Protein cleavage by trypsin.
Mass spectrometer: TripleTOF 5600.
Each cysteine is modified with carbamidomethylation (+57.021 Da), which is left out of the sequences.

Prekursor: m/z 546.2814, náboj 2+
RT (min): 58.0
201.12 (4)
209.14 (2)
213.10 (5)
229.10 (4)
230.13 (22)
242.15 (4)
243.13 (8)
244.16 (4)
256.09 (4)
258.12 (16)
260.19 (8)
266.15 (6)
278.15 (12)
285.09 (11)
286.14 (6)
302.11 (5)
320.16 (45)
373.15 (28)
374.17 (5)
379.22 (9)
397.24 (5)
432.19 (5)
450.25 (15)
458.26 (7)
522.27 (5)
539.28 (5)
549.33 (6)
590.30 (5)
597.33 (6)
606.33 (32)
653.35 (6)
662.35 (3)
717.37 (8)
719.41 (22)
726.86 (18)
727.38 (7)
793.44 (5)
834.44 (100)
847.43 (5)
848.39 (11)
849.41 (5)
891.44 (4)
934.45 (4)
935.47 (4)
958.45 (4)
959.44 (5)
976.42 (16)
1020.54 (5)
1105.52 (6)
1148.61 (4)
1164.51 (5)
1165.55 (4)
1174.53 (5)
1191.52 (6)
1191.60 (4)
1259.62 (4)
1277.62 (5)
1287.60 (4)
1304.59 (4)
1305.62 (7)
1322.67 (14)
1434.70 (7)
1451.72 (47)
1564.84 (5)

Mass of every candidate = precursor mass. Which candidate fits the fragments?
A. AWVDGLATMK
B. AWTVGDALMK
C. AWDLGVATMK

Candidate C.

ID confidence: 99%
Matched peaks:
  278.15 y2
  450.25 y4
  606.33 y6
  719.41 y7
  834.44 y8
  258.12 b2
  373.15 b3
  266.15 y5-H2O++
  230.13 a2
  286.14 internal DLG